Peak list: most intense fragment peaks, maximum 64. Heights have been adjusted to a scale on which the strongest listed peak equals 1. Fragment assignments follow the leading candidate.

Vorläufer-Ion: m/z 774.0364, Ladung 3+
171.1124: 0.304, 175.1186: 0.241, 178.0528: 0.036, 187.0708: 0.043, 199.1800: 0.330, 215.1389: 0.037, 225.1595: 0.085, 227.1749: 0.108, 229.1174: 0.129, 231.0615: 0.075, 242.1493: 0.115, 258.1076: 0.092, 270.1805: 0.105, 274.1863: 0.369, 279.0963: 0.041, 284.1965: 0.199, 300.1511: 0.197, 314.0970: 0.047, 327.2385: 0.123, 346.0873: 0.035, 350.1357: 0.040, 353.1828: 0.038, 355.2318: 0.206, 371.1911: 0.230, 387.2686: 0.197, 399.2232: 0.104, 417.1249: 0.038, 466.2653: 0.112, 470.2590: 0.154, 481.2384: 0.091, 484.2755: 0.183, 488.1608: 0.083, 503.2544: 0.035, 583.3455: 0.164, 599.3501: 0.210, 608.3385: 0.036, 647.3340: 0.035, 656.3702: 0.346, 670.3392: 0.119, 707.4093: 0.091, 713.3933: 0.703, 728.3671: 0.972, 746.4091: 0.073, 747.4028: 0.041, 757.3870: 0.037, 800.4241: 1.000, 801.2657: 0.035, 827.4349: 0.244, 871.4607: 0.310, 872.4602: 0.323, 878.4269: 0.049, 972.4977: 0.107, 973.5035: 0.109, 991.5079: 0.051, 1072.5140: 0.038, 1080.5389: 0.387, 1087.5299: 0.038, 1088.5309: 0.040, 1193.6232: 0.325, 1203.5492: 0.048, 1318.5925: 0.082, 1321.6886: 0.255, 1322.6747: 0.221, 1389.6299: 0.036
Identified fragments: y1 +R = 175.1186, y2 +V = 274.1863, y3 +L = 387.2686, y5 +PD = 599.3501, y6 +G = 656.3702, y7 +G = 713.3933, y8 +S = 800.4241, y9 +A = 871.4607, y11 +DT = 1087.5299, b2 +VA = 171.1124, b3 +V = 270.1805, b4 +E = 399.2232, b5 +A = 470.2590, b6 +L = 583.3455, b7 +Y = 746.4091, DA internal = 187.0708, VE internal = 229.1174, DD internal = 231.0615, DAA internal = 258.1076, YD internal = 279.0963, DDD internal = 346.0873, YDA internal = 350.1357, AVEA internal = 371.1911, ADDD internal = 417.1249, y9+i = 872.4602, y11+i = 1088.5309
Candidates:
#1 VAVEALYDAADDDTASGGPDLVR 99%
Formula: C98H154N26O39 | Calculated mass: 2319.0866 Da | Precursor mass error: +0.3 ppm | Share of listed intensity explained: 50% | Cleavages seen: 15 of 22 | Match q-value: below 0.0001 | Source protein: Proteasome subunit beta (prcB, A0A9R0NZH1) | Taxon: Amycolatopsis mediterranei | Order taken from the database: V1-A2, D8-D12, D13-T14, P19-D20

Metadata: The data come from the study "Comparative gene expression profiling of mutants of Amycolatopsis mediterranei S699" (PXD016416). Species of origin: Amycolatopsis mediterranei S699. Sample details: material: cells. Protease: trypsin. MS instrument: Q Exactive.